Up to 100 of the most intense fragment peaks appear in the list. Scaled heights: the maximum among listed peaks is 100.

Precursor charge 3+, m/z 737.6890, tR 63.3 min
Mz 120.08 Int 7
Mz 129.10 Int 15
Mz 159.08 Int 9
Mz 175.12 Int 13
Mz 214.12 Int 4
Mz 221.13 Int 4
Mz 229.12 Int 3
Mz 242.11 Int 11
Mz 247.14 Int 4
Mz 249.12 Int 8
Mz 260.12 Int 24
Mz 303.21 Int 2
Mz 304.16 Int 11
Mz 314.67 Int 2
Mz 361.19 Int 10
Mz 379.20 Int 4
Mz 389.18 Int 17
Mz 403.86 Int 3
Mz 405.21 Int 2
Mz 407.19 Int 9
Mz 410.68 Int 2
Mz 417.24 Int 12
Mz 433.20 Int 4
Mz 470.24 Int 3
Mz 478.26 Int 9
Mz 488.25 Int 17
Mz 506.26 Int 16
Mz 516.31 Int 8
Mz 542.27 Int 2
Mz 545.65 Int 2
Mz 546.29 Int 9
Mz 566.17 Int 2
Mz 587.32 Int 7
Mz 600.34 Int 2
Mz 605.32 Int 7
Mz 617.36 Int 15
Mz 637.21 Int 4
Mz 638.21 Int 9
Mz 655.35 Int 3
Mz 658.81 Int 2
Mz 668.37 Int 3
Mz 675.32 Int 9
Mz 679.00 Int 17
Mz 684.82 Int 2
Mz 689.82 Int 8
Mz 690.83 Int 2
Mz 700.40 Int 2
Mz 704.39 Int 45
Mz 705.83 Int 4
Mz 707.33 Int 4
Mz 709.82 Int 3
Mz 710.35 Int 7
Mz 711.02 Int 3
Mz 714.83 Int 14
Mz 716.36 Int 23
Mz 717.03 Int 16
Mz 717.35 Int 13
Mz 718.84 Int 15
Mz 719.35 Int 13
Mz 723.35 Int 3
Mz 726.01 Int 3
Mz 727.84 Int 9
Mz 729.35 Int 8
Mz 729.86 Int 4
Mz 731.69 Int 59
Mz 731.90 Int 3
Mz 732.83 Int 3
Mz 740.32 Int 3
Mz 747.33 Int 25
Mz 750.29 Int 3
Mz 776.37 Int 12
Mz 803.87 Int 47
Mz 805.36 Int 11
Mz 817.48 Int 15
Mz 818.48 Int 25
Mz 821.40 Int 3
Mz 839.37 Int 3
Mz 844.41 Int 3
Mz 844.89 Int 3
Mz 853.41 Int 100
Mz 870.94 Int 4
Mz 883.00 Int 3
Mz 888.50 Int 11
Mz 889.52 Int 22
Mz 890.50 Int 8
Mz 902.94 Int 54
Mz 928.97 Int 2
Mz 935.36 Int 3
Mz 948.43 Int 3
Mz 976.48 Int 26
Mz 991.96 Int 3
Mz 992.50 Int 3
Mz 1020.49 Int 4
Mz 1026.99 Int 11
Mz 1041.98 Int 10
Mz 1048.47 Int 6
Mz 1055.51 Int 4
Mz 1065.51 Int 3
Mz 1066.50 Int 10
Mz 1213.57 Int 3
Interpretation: TGTFVVIDAMLDM[Oxidation]MHTERK [0.70] / TGTFVVIDAMLDMM[Oxidation]HTERK [0.25]
Same sequence; the site is what is uncertain.
Precursor neutral mass: 2210.045 Da
Peak annotations under the best match:
- 120.08: Imm-F
- 129.10: y1-18
- 159.08: b2
- 221.13: internal TF-28
- 229.12: internal ID
- 242.11: b3-18
- 247.14: internal FV
- 249.12: internal TF
- 260.12: b3
- 303.21: y2
- 379.20: a4
- 389.18: b4-18
- 405.21: internal GTFV
- 407.19: b4
- 478.26: a5
- 488.25: b5-18
- 506.26: b5
- 587.32: b6-18
- 605.32: b6
- 689.82: y11^2+
- 700.40: b7-18
- 716.36: precursor-64^3+
- 731.69: precursor-18^3+
- 747.33: y12^2+
- 803.87: y13^2+
- 844.89: y14-17^2+
- 853.41: y14^2+
- 870.94: y15-64^2+
- 902.94: y15^2+
- 948.43: y7
- 976.48: y16^2+
- 1026.99: y17^2+
- 1055.51: y18^2+

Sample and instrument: Sample from Homo sapiens. Protease: trypsin. Precursor fragmentation: HCD.